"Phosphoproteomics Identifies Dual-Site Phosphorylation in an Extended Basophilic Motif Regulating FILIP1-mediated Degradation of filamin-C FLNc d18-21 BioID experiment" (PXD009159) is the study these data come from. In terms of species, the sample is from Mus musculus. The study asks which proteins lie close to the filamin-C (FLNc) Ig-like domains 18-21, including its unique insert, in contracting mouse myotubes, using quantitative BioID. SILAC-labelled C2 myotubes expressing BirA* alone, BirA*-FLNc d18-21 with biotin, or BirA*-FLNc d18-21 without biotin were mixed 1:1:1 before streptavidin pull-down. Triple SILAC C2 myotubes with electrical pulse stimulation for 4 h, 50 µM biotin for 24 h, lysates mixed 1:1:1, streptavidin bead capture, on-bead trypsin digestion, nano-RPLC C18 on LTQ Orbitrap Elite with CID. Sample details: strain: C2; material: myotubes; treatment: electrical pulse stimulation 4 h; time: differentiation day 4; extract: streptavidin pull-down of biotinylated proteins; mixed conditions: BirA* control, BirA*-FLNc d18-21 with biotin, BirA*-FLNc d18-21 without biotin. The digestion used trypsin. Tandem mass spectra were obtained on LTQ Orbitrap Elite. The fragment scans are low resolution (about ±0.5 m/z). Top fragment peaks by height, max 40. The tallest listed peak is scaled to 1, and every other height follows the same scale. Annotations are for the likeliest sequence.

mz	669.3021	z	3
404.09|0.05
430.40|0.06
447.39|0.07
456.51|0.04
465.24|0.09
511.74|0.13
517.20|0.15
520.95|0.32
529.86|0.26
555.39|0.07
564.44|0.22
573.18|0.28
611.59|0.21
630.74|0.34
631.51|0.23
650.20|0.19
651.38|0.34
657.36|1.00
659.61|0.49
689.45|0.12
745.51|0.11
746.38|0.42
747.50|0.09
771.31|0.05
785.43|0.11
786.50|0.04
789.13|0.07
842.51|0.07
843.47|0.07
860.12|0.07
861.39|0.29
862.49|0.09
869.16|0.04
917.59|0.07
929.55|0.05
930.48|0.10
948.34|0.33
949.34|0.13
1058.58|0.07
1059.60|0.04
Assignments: 430.40: y4+, 517.20: y5+, 689.45: y7+, 746.38: y8+, 861.39: y9+, 948.34: y10+, 860.12: y17++, 785.43: b7+, 842.51: b8+, 929.55: b9+, 465.24: b9++, 1058.58: b10+, 529.86: b10++, 573.18: b11++, 630.74: b12++, 659.61: b13++, 745.51: b15++, 789.13: b16++, 520.95: b10-H2O++, 564.44: b11-H2O++, 917.59: b19-H2O++, 555.39: a5+, 611.59: y13++ or y18+++, 747.50: y8+ isotope, 786.50: b7+ isotope, 862.49: y9+ isotope, 949.34: y10+ isotope, 1059.60: b10+ isotope
Peptide call: SSLR(+10)ETTGSESDGGDSSSTK(+8)
Estimated confidence: 99%
Theoretical neutral mass: 2004.8839 Da | Bonds covered: 10 of 19 | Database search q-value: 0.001 | Measured neutral mass: 2004.884 Da | Order taken from the database: S1-L3, R4-T7, G14-D15, S17-K20